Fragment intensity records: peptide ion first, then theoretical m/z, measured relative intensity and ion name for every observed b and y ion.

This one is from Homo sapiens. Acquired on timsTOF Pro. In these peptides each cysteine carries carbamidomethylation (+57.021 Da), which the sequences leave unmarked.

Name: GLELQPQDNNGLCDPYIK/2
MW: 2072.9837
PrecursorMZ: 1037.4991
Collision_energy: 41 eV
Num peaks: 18
260.1969 591 y(2)
300.1554 718 b(3)
413.2395 999 b(4)
520.3130 957 y(4)
541.2980 929 b(5)
635.3399 295 y(5)
638.3508 647 b(6)
766.4094 127 b(7)
795.3705 366 y(6)
908.4546 324 y(7)
965.4761 830 y(8)
1193.5619 155 y(10)
1279.6277 436 b(12)
1308.5889 127 y(11)
1439.6583 281 b(13)
1533.7002 520 y(13)
1554.6853 633 b(14)
1661.7588 141 y(14)

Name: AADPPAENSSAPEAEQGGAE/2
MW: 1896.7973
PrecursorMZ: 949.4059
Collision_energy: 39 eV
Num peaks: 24
258.1085 522 b(3)
333.1405 999 y(4)
355.1612 222 b(4)
452.2140 943 b(5)
461.1991 466 y(5)
523.2511 555 b(6)
590.2416 100 y(6)
652.2937 710 b(7)
661.2787 144 y(7)
766.3366 444 b(8)
853.3687 289 b(9)
887.3741 577 y(9)
940.4007 621 b(10)
958.4113 366 y(10)
1011.4378 988 b(11)
1108.4906 688 b(12)
1132.4753 222 y(12)
1237.5331 389 b(13)
1246.5182 100 y(13)
1308.5702 389 b(14)
1437.6128 211 b(15)
1565.6714 566 b(16)
1622.6929 133 b(17)
1679.7144 244 b(18)

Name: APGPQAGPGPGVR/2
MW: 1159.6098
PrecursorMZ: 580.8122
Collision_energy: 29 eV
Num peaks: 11
331.2088 427 y(3)
485.2831 116 y(5)
522.2671 572 b(6)
579.2885 204 b(7)
582.3358 485 y(6)
639.3573 999 y(7)
710.3944 330 y(8)
733.3628 378 b(9)
838.4530 727 y(9)
887.4370 204 b(11)
992.5272 427 y(11)

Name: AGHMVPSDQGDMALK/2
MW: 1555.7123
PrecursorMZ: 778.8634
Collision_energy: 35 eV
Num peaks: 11
266.1248 999 b(3)
397.1653 229 b(4)
462.2745 468 y(4)
496.2337 739 b(5)
593.2864 260 b(6)
762.3815 281 y(7)
1061.4932 614 y(10)
1095.4524 104 b(11)
1160.5616 229 y(11)
1291.6021 198 y(12)
1410.6140 603 b(14)

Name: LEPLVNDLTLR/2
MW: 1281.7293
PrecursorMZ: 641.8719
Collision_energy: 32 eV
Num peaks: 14
243.1339 461 b(2)
288.2030 341 y(2)
340.1867 504 b(3)
389.2507 666 y(3)
453.2708 333 b(4)
502.3347 999 y(4)
552.3392 77 b(5)
617.3617 376 y(5)
731.4046 751 y(6)
781.4091 307 b(7)
830.4730 819 y(7)
894.4931 427 b(8)
943.5571 393 y(8)
1040.6099 879 y(9)

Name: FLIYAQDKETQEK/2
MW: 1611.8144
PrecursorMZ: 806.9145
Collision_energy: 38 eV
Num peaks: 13
261.1598 773 b(2)
276.1554 773 y(2)
374.2438 426 b(3)
505.2617 400 y(4)
537.3071 999 b(4)
634.3043 360 y(5)
762.3992 746 y(6)
877.4261 133 y(7)
1005.4847 493 y(8)
1076.5219 466 y(9)
1108.5674 759 b(9)
1239.5852 546 y(10)
1337.6736 160 b(11)

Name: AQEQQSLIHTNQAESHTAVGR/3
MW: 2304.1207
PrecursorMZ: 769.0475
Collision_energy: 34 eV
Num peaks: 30
329.1456 646 b(3)
364.1959 181 y(7)++
402.2459 413 y(4)
457.2041 491 b(4)
464.2358 594 y(9)++
503.2936 491 y(5)
528.2651 422 y(10)++
568.7884 620 b(10)++
585.2627 439 b(5)
585.2865 258 y(11)++
625.8098 250 b(11)++
635.8104 500 y(12)++
640.3525 284 y(6)
672.2947 172 b(6)
689.8391 344 b(12)++
704.3398 431 y(13)++
727.3846 388 y(7)
760.8818 999 y(14)++
785.3788 405 b(7)
856.4272 121 y(8)
860.9399 77 y(16)++
898.4629 276 b(8)
924.9692 396 y(17)++
988.9985 465 y(18)++
1035.5217 86 b(9)
1037.5011 207 b(19)++
1053.5198 465 y(19)++
1055.5228 95 y(10)
1270.6134 370 y(12)
1407.6724 534 y(13)

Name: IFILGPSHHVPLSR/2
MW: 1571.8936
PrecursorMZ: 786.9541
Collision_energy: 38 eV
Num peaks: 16
261.1598 638 b(2)
374.2438 963 b(3)
472.2878 746 y(4)
571.3562 313 y(5)
641.4021 397 b(6)
708.4152 999 y(6)
728.4341 120 b(7)
845.4741 108 y(7)
932.5061 277 y(8)
1002.5519 879 b(9)
1029.5588 470 y(9)
1086.5803 457 y(10)
1101.6204 806 b(10)
1199.6643 289 y(11)
1311.7572 108 b(12)
1312.7484 229 y(12)

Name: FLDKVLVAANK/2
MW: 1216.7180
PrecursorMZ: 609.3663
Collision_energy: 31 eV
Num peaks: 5
261.1598 324 b(2)
502.2984 238 y(5)
957.5728 661 y(9)
957.5768 999 b(9)
1070.6569 159 y(10)